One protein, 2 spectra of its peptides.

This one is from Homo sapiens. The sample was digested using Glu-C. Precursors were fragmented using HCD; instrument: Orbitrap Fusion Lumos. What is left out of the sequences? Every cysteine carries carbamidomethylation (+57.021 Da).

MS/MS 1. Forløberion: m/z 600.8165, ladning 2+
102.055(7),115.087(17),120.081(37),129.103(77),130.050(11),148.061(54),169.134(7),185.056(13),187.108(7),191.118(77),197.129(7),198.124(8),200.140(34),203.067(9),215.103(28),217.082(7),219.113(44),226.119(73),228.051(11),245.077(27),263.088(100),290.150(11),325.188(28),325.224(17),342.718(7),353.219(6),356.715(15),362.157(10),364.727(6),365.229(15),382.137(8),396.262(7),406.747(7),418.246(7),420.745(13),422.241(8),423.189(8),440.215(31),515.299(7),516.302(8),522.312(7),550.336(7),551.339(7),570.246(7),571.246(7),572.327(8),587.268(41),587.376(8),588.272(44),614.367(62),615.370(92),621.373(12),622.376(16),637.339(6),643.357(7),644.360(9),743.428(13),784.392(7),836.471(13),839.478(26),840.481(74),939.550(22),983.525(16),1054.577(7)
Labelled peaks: immonium E = 102.055, immonium F = 120.081, y(1)-H2O = 130.050, y(1) = 148.061, a(2) = 191.118, b(2) = 219.113, y(2)-H2O = 245.077, y(2) = 263.088, b(3) = 290.150, int. VPQ = 325.188, int. KPV = 325.224, y(3) = 362.157, int. AKPV = 396.262, b(4) = 418.246, int. PVPQ = 422.241, int. PQVD = 440.215, b(5) = 515.299, y(5)-NH3 = 570.246, y(5) = 587.268, b(6) = 614.367, b(8) = 839.478
Sequences that fit:
* AFAKPVPQVDE, near certain, 99%

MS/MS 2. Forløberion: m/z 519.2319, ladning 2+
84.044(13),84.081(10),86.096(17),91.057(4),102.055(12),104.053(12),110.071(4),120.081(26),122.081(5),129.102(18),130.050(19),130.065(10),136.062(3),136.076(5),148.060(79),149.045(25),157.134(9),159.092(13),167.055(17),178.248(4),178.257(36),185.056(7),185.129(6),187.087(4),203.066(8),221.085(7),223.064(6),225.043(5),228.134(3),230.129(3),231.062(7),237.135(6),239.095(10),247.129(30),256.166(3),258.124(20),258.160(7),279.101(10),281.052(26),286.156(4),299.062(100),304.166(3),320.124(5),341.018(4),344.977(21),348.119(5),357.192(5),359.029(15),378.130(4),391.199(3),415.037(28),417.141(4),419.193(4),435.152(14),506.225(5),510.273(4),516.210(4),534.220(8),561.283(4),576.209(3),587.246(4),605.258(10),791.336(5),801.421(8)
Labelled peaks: immonium E-H2O = 84.044, immonium E = 102.055, immonium F = 120.081, y(1)-H2O = 130.050, y(1) = 148.060, immonium W = 159.092, a(2) = 203.066, int. GVA = 228.134, b(2) = 231.062, y(2) = 247.129, int. FGV = 304.166, int. DFG = 320.124, int. VAW = 357.192, b(3) = 378.130, b(4)-H2O = 417.141, int. DFGV = 419.193, b(4) = 435.152, a(5) = 506.225, b(5)-H2O = 516.210, b(5) = 534.220, b(6)-H2O = 587.246, b(6) = 605.258, b(7) = 791.336
Sequences that fit:
* DDFGVAWVE, near certain, 99%

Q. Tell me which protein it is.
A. Something about silencing protein 10 (UTP3, Q9NQZ2).

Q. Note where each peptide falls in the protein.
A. DDFGVAWVE (179-187), AFAKPVPQVDE (188-198).

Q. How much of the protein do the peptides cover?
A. 4% coverage, from 20 of 479 residues.